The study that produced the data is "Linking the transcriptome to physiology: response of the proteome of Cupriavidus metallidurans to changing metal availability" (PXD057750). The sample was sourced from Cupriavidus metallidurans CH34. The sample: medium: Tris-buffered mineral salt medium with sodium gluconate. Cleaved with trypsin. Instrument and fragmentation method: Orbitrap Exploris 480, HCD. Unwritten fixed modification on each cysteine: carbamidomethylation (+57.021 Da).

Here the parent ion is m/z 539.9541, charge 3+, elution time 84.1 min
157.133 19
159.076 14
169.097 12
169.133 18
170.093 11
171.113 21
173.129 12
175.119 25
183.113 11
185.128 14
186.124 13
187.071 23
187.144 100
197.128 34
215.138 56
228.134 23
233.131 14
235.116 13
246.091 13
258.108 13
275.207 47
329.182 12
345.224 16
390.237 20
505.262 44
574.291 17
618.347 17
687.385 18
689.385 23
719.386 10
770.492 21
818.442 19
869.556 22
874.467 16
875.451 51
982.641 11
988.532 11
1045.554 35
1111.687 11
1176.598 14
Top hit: ITLNMGLGEAIN[+0.9840]DKK - near certain
Modifications: deamidation on N12
Chemical formula: C69H120N18O24S
Cleavages seen: 10 of 14
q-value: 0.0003
Taxon: Cupriavidus metallidurans
Observed mass: 1616.840 Da
Residues the ladder does not order: I1-T2, L3-N4, G8-E9
Labelled peaks: 275.207 is y2; 390.237 is y3; 505.262 is y4; 618.347 is y5; 689.385 is y6; 875.451 is y8; 988.532 is y9; 1045.554 is y10; 1176.598 is y11; 215.138 is b2; 197.128 is b2-H2O; 187.144 is a2; 157.133 is internal AI-CO; 159.076 is internal GE-CO; 171.113 is internal GL; 185.128 is internal AI; 187.071 is internal GE; 228.134 is internal LN; 246.091 is internal NM; 258.108 is internal GEA; 329.182 is internal TLN